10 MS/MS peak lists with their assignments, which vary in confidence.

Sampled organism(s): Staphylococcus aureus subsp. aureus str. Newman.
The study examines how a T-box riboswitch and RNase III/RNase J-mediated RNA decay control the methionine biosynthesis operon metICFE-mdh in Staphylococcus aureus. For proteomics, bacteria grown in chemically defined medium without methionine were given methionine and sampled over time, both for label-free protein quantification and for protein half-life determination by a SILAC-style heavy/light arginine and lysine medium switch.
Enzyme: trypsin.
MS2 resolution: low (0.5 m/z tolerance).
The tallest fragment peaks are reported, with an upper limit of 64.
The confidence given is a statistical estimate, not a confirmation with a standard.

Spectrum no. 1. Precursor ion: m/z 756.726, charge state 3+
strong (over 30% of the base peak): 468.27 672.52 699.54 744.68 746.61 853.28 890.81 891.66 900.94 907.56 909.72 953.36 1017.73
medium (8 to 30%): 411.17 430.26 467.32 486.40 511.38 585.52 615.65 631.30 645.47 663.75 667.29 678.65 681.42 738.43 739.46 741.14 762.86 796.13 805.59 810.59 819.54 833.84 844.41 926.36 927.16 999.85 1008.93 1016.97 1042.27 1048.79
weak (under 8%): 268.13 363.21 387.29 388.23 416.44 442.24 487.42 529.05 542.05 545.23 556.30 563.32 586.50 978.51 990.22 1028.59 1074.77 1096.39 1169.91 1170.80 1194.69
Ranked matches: {"QAINHGINLLDTAYIYGPER(+10)": "90%"}
Formula: C95[13C]6H156N24[15N]4O31
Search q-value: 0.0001
Assignments:
ion	m/z
y15^2	853.28
y6	744.68
b13-18^2	672.52
b16^2	900.94
y4	468.27
y7	907.56
y5	631.30
b15^2	819.54
b14^2	762.86
b15-18^2	810.59
b13^2	681.42
y3	411.17
b10	1074.77
y10	1194.69
b10-18^2	529.05

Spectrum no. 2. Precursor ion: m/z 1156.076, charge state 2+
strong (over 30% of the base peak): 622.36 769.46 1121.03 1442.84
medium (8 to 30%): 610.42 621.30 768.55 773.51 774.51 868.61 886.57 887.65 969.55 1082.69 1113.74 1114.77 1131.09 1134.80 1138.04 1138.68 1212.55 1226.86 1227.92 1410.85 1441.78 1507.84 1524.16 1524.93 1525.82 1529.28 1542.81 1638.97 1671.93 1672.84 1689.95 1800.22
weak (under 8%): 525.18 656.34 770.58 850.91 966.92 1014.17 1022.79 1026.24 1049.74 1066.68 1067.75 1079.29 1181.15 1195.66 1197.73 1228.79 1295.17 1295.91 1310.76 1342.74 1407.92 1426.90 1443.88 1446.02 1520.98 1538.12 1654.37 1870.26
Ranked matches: {"QTESNIDIDNVLTVFPPENR(+10)": "99%"}
Formula: C93[13C]6H157N23[15N]4O36
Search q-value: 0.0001
Assignments:
ion	m/z
y6	769.46
y5	622.36
y8	969.55
b15	1689.95
b14	1542.81
b15-18	1671.93
y14	1638.97
y7	868.61
b14-18	1524.93
b11-17	1212.55
y9	1082.69
b15-18 M+1	1672.84
y12	1410.85
y11	1295.91
b12	1342.74
b6-17	656.34
y6 M+1	770.58
b13-17	1426.90

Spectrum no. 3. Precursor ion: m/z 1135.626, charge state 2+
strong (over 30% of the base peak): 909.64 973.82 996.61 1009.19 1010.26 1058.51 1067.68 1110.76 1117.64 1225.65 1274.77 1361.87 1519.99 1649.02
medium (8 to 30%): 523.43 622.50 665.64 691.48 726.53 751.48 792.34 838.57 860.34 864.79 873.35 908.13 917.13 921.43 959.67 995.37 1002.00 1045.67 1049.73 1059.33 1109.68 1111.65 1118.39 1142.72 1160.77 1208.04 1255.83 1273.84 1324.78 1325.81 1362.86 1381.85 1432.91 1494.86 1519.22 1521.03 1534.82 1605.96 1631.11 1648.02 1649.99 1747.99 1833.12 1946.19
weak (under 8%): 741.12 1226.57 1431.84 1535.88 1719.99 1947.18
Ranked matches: {"K(+8)DSIAVESAK(+8)DNPYANLIAVK(+8)": "99%"}
Formula: C81[13C]18H164N20[15N]6O33
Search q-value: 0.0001
Assignments:
ion	m/z
y10	1110.76
y19^2	1010.26
b19^2	1009.19
y9	996.61
y11	1225.65
y12	1361.87
b12	1274.77
b18^2	973.82
b9	909.64
y15	1649.02
y14	1519.99
y20^2	1067.68
b11	1160.77
b17^2	917.13
y13	1432.91
b10	1045.67
b11-18	1142.72
b6	622.50
b7	751.48
b18	1946.19
b17	1833.12
b15	1605.96
y16	1747.99
y10 M+1	1111.65
b14	1534.82
y15 M+1	1649.99
y14 M+1	1521.03
y12 M+1	1362.86
b8	838.57
y6	665.64
b5	523.43
y11 M+1	1226.57
b18 M+1	1947.18
b14 M+1	1535.88
b16	1719.99

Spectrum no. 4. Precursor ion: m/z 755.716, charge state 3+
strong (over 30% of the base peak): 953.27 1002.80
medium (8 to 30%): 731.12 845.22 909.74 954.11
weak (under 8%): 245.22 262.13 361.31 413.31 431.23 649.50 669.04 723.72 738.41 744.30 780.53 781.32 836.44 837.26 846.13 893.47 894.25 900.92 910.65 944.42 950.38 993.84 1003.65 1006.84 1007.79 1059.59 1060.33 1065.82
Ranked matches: {"FNVSEEVYEIFQNTMLK(+8)R(+10)": "90%"}
Formula: C89[13C]12H155N19[15N]6O31S
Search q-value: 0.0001
Assignments:
ion	m/z
y15^2	953.27
y16^2	1002.80
y14^2	909.74
y13^2	845.22
y11^2	731.12
y17^2	1059.59
b2	262.13
b8-18	950.38
b3	361.31
b4-17	431.23

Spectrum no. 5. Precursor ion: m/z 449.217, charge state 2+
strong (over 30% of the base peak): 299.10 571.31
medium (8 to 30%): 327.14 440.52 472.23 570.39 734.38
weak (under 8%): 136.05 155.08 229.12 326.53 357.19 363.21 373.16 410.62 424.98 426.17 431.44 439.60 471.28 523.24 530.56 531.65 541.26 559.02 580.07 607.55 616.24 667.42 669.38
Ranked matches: {"YYVDMAK(+8)": "99%"}
Formula: C35[13C]6H60N6[15N]2O12S
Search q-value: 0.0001
Assignments:
ion	m/z
y5	571.31
a2	299.10
b2	327.14
y6	734.38
parent-18^2	440.52
y4	472.23
b3	426.17
y3	357.19
b4	541.26
b4-18	523.24
y1	155.08

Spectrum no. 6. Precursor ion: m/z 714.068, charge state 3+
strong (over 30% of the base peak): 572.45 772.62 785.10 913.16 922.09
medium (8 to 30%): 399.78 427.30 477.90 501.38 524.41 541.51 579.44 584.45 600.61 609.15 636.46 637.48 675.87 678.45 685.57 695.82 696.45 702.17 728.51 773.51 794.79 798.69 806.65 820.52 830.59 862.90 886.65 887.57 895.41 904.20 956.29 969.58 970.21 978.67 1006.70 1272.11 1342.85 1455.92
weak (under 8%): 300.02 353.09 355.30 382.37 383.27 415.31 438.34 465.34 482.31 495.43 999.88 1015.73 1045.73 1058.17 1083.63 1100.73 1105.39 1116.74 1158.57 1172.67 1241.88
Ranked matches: {"ALLPAITETFDGIILANTTR(+10)": "90%"}
Formula: C90[13C]6H160N20[15N]4O30
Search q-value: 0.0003
Assignments:
ion	m/z
y17^2	922.09
y17-18^2	913.16
y5	572.45
y14-18^2	772.62
b15^2	785.10
y6	685.57
b14^2	728.51
y4	501.38
b19-18^2 or y18-18^2	969.58
y7	798.69
b16^2	820.52
b6	579.44
y7^2	399.78
b14	1455.92
y18^2 or b19^2	978.67
b13	1342.85
b11	1172.67
a5	438.34
y10	1083.63

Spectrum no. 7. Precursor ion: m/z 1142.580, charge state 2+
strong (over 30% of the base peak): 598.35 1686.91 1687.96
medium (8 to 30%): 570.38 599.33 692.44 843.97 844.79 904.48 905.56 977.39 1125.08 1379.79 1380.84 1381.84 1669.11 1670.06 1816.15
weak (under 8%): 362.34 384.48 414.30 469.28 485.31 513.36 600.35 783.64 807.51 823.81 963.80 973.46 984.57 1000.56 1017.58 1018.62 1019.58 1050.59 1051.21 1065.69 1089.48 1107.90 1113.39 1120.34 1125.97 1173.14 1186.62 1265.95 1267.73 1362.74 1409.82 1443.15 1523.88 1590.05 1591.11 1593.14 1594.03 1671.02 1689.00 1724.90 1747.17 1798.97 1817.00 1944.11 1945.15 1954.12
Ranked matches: {"IAFHEPPINTFLPDSTYWK(+8)": "99%"}
Formula: C104[13C]6H154N22[15N]2O29
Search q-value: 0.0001
Assignments:
ion	m/z
y14	1686.91
y14 M+1	1687.96
b5	598.35
y7	904.48
b12	1380.84
b8	905.56
b12 M+1	1381.84
y14^2	843.97
y16^2	977.39
y5	692.44
y11	1379.79
y15	1816.15
a5	570.38
b5 M+1	599.33
y8	1017.58
y17^2	1050.59
y8 M+1	1018.62
b9	1019.58
b11	1267.73
y15 M+1	1817.00
y8-17	1000.56
b17	1944.11
b4	469.28
b17 M+1	1945.15
y15-17	1798.97
y6	807.51

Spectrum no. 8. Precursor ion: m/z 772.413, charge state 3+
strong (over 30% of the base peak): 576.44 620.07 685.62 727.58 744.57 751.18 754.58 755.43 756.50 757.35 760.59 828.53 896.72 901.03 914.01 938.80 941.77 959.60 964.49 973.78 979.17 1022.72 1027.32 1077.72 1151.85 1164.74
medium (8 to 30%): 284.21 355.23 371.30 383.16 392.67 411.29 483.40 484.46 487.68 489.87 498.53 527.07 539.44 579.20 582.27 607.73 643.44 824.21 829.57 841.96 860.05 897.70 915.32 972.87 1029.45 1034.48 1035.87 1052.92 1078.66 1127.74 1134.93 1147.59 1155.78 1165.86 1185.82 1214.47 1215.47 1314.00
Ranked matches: {"QLLNQFEGFSPLITNEIVSR(+10)": "99%"}
Formula: C98[13C]6H165N23[15N]4O32
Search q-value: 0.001
Assignments:
ion	m/z
b6 or b13^2	744.57
y10^2	576.44
y7	828.53
b10	1164.74
b9	1077.72
b18^2	1022.72
y11^2	620.07
y6	727.58
y8	941.77
y10	1151.85
y16-18^2	915.32
y15^2	860.05
y7 M+1	829.57
y4	484.46
b9^2	539.44
b9 M+1	1078.66
b10 M+1	1165.86
y3	371.30

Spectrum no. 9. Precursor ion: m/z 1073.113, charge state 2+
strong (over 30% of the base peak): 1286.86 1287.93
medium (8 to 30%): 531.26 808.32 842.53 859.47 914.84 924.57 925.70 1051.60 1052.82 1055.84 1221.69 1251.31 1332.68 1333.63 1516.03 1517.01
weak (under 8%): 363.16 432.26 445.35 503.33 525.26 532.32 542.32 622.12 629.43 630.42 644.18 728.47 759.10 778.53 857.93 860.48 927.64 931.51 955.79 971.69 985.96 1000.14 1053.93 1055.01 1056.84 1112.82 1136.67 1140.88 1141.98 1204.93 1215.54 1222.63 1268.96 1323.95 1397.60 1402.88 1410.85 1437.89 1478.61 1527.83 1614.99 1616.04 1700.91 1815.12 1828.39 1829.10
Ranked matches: {"(cam)-FIGGVVNDPHKPVVAILGGAK": "70%"}
Assignments:
ion	m/z
y13	1286.86
y13 M+1	1287.93
y10	924.57
y19^2	914.84
b8	859.47
y15	1516.03
b11	1221.69
y15 M+1	1517.01
y11	1052.82
y10 M+1	925.70
b5	531.26
y16^2	808.32
b8-17	842.53
b6	630.42
b4	432.26
y11 M+1	1053.93
b16	1700.91
b20^2	1000.14
a5	503.33
y8	728.47
y13^2	644.18
y5	445.35
b8 M+1	860.48
b11 M+1	1222.63
y7	629.43
b5 M+1	532.32
y16 M+1	1616.04
y16	1614.99

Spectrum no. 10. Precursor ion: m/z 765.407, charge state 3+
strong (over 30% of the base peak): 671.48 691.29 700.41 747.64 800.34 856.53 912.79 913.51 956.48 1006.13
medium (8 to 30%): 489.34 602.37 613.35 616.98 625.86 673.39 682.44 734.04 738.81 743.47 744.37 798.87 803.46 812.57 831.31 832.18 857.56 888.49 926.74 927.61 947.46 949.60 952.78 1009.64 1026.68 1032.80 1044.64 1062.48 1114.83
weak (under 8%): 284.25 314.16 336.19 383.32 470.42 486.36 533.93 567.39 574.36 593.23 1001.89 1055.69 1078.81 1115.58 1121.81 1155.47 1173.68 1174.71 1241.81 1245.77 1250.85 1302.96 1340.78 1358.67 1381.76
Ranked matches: {"GLLVSDIK(+8)EGTEMIEPFIER(+10)": "99%"}
Formula: C89[13C]12H166N18[15N]6O33S
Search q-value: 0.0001
Assignments:
ion	m/z
y5	671.48
y6	800.34
y16^2	956.48
b14^2	747.64
b13^2	691.29
y7	913.51
y17^2	1006.13
y15^2	912.79
b12^2	625.86
b14-18^2	738.81
b15^2	812.57
y16-18^2	947.46
y13^2	798.87
b13-18^2	682.44
b15-18^2	803.46
b12-18^2	616.98
y18^2	1062.48
y8	1044.64
y8-18	1026.68
b4	383.32
y5^2	336.19
y4	574.36
b12	1250.85
b19^2	1055.69
b13	1381.76
y9-18	1155.47
b6-18	567.39
b5	470.42
y2	314.16
b11	1121.81
b3	284.25
y9	1173.68